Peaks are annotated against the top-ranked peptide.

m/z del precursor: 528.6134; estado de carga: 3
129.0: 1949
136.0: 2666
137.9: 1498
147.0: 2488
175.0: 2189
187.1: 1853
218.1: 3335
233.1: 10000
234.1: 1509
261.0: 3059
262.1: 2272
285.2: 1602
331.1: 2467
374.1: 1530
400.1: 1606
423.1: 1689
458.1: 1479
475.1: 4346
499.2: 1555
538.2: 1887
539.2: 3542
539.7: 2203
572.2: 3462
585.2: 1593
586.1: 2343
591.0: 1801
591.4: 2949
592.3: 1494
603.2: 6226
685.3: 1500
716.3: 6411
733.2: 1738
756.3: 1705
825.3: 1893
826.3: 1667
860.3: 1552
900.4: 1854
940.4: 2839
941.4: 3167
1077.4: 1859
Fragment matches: 147.0 y1 +K, 218.1 y2 +A, 331.1 y3 +L, 591.4 y5 +PY, 825.3 y7 +AY, 940.4 y8 +D, 1077.4 y9 +H, 539.2 y9^2+, 261.0 b2 +FI, 129.0 y1-18, 233.1 a2, 136.0 Imm-Y, 592.3 y5 isotope
Assignment: FIVFHDAYPYLAK - 99%
Formula: C80H110N16O18
Calculated monoisotopic mass: 1582.8184 Da
Backbone bonds with an ion: 8 of 12
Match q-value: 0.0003
Protein match: Periplasmic solute binding protein (Tery_4951, Q10V59)
Position in protein: 214-226
Precursor neutral mass: 1582.818 Da

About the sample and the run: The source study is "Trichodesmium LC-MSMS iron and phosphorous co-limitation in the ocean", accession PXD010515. The material is from Trichodesmium erythraeum IMS101. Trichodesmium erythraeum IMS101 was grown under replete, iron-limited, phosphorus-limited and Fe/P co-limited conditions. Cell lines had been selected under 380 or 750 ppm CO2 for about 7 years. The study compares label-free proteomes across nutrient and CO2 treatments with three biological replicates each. Proteins extracted, embedded in polyacrylamide tube gel, reduced, alkylated, trypsin digested, peptides extracted; label-free LC-MS/MS on Orbitrap Fusion. Sample conditions: strain: IMS101. The proteins underwent trypsin digestion. Instrument: Orbitrap Fusion. Low-resolution MS/MS; allow 0.5 m/z on fragment masses.